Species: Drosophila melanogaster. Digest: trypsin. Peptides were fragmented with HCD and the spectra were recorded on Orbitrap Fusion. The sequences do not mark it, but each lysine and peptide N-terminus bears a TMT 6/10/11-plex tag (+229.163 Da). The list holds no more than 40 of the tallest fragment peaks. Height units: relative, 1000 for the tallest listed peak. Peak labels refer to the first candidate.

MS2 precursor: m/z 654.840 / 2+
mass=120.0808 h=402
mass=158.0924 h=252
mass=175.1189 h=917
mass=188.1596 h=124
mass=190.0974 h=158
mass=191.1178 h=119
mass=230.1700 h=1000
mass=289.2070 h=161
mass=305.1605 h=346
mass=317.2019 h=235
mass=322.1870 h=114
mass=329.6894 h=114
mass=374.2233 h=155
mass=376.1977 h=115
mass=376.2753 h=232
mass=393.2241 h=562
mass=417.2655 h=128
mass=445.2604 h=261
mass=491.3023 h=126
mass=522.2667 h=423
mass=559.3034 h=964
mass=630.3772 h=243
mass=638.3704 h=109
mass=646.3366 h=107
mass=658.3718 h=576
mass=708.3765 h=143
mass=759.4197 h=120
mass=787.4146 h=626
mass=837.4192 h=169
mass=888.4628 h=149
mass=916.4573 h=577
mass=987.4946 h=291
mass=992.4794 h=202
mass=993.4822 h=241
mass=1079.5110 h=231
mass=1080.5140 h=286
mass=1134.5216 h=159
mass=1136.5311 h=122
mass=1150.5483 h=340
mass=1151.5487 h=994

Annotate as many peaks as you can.
120.0808 → F immonium
158.0924 → y1-17
175.1189 → y1
230.1700 → tag ion
289.2070 → a1
305.1605 → y2-17
317.2019 → b1
322.1870 → y2
374.2233 → b2
376.1977 → y3-17
393.2241 → y3
417.2655 → a3
445.2604 → b3
522.2667 → y4
559.3034 → b4
630.3772 → a5
658.3718 → b5
759.4197 → a6
787.4146 → b6
888.4628 → a7
916.4573 → b7
987.4946 → b8
992.4794 → y9
993.4822 → y9 M+1

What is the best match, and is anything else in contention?
SGANVEEAFR, secure

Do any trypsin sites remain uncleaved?
None were missed.

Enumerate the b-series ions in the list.
b1, b2, b3, b4, b5, b6, b7 and b8.

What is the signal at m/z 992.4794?
That's y9 at m/z 992.4794, in other words the last 9 residues (GANVEEAFR), charge 1+.